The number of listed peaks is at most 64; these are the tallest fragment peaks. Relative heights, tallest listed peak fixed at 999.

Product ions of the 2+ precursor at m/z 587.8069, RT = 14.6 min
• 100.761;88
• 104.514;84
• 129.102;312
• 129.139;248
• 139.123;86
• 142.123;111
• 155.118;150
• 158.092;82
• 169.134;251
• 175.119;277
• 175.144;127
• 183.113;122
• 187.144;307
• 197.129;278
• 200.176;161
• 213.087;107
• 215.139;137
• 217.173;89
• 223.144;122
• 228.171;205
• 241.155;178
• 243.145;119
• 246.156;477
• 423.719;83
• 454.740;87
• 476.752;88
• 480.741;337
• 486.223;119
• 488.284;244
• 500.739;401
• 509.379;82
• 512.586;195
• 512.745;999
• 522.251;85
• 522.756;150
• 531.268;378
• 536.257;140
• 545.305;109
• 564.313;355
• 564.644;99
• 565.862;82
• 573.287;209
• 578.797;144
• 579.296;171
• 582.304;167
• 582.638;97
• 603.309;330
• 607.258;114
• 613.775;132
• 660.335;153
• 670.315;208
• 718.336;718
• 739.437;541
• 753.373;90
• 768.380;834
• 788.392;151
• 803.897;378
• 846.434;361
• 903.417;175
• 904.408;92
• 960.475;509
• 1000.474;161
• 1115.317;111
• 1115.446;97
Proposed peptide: LTNKDDLEAR (almost certain)
Mods: none; Error: +0.2 ppm; Matched intensity: 35%; Backbone bonds with an ion: 8 of 9; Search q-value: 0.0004; Organism: Mycobacterium tuberculosis
Peaks accounted for: 158.092 = y1-NH3; 175.119 = y1; 187.144 = a2; 197.129 = b2-H2O; 215.139 = b2; 246.156 = y2; 423.719 = y7++; 480.741 = y8++; 488.284 = y4; 522.756 = y9-NH3++; 531.268 = y9++; 578.797 = precursor-H2O++; 579.296 = precursor-NH3++; 603.309 = y5; 718.336 = y6; 846.434 = y7; 960.475 = y8
Looks chimeric with: SSPDQDEIQR, 2+, precursor 587.77. Ions: 545.305 = y4; 660.335 = y5; 788.392 = y6; 903.417 = y7; 1000.474 = y8

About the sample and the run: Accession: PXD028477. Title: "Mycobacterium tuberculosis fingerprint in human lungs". Species in the dataset: Homo sapiens and Mycobacterium tuberculosis H37Rv. Sample details: material: exhaled breath condensate; extract: total protein, trypsin digest. Digested with trypsin. Acquired on Q Exactive HF-X.